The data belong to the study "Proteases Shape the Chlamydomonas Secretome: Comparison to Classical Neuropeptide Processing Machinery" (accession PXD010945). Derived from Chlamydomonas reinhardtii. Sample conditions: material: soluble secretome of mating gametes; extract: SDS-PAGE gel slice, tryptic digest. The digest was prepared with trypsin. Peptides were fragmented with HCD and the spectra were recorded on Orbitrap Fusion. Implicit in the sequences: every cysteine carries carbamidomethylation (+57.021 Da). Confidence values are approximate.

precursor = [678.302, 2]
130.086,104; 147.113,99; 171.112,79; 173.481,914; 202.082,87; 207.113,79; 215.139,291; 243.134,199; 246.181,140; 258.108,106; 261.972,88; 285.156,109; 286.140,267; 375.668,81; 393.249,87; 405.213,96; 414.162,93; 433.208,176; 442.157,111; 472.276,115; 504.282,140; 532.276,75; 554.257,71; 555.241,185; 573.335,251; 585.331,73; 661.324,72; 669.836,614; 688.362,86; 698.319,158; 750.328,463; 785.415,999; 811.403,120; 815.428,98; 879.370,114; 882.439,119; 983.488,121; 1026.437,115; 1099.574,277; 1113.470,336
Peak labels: y1 at 147.113 | y2 at 246.181 | y6 at 750.328 | y6^2 at 375.668 | y7 at 879.370 | y8 at 1026.437 | y9 at 1113.470 | b2 at 243.134 | y1-NH3 at 130.086 | a2 at 215.139
Candidates, best first:
1. LESFEPCCSVK [0.99]
Modifications: only the fixed ones; Molecular formula: C57H90N14O20S2; Share of listed intensity explained: 25%; Backbone bonds with an ion: 6 of 10; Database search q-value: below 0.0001; Protein: Cysteine synthase (CHLRE_08g367600v5, A0A2K3DH20); Organism: Chlamydomonas reinhardtii; Neutral mass: 1354.589 Da
Probably co-isolated: QESNLPDGEVLR, charge 2, m/z 678.84; its peaks: b2 at 258.108 | y5 at 573.335 | y6 at 688.362 | y7 at 785.415 | y10 at 1099.574